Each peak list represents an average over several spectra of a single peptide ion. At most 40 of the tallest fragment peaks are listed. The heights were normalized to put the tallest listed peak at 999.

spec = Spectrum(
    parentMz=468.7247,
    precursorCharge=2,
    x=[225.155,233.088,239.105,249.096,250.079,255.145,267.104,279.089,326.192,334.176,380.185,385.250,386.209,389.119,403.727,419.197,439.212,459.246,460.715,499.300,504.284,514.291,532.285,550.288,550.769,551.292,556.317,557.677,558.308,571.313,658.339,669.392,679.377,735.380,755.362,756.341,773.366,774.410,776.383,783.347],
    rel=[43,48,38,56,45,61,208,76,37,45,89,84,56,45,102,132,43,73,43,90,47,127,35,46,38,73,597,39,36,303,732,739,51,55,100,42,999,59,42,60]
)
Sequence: YDSGEIPR
Estimated confidence: 99%
Other candidates: none
Mods: none
Molecular formula: C40H61N11O15
Share of listed intensity explained: 46%
Stretches of unproven order: I6-R8
Annotation: y3 385.25, y4 514.29, y5 571.31, y6 658.34, y7 773.37, b2 279.09, y2-NH3 255.15, y7-H2O 755.36, y7-NH3 756.34, int(DSGE) 389.12

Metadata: The sample was taken from Zea mays. Precursor fragmentation: CID.